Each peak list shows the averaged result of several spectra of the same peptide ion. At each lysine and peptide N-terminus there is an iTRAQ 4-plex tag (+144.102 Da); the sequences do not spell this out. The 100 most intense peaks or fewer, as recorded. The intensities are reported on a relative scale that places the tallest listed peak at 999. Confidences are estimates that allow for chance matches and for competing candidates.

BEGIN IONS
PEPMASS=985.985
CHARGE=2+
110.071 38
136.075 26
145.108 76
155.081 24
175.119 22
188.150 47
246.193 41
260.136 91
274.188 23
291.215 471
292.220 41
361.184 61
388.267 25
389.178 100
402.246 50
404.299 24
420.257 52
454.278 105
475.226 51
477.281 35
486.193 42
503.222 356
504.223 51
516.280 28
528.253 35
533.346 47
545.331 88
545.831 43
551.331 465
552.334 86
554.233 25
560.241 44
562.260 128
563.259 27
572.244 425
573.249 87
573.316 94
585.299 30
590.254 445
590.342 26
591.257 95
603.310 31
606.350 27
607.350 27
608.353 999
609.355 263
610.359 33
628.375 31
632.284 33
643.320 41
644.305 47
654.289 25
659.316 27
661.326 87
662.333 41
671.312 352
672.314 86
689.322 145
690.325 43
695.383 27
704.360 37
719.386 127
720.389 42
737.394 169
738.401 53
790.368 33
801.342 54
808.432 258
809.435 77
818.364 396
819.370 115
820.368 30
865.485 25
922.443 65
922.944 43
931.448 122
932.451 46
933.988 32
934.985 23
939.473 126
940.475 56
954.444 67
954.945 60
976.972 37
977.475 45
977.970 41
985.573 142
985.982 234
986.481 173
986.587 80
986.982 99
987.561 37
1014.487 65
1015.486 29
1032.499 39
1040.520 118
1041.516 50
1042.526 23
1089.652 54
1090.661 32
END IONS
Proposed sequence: DENSVELTMAEGPYK
How sure: 99%
PTMs: only the fixed ones
Elemental formula: C79[13C]6H135N19[15N]2O30S
Calculated mass: 1969.9546 Da
Cleavages seen: 14 of 14
Assigned peaks: 608.353 -> y4 | 291.215 -> y1 | 551.331 -> y3 | 590.254 -> b4 | 572.244 -> b4-H2O | 818.364 -> b6 | 503.222 -> b3 | 671.312 -> b5-H2O | 609.355 -> y4 13C | 808.432 -> y6 | 985.982 -> precursor^2 | 986.481 -> precursor^2 13C | 737.394 -> y5 | 689.322 -> b5 | 562.260 -> a4 | 719.386 -> y5-H2O | 939.473 -> y7 | 931.448 -> b7 | 1040.520 -> y8 | 819.370 -> b6 13C | 454.278 -> y2 | 389.178 -> b2 | 986.982 -> precursor^2 13C2 | 591.257 -> b4 13C | 260.136 -> b1 | 661.326 -> a5 | 573.249 -> b4-H2O 13C | 672.314 -> b5-H2O 13C | 552.334 -> y3 13C | 809.435 -> y6 13C | 145.108 -> tag ion | 922.443 -> y7-NH3 | 1014.487 -> b8-H2O | 361.184 -> a2 | 940.475 -> y7 13C | 801.342 -> b6-NH3 | 738.401 -> y5 13C | 504.223 -> b3 13C | 475.226 -> a3 | 1041.516 -> y8 13C | 932.451 -> b7 13C | 977.475 -> precursor-H2O^2 13C | 690.325 -> b5 13C | 486.193 -> b3-NH3 | 720.389 -> y5-H2O 13C | 977.970 -> precursor-H2O^2 13C2 | 662.333 -> a5 13C | 292.220 -> y1 13C | 1032.499 -> b8 | 976.972 -> precursor-H2O^2 | 610.359 -> y4 13C2 | 790.368 -> a6 | 820.368 -> b6 13C2 | 1015.486 -> b8-H2O 13C | 563.259 -> a4 13C | 590.342 -> y4-H2O | 136.075 -> immonium Y | 155.081 -> GP internal | 1042.526 -> y8 13C2 | 274.188 -> y1-NH3

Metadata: Source species: Plasmodium falciparum. Fragmentation by HCD.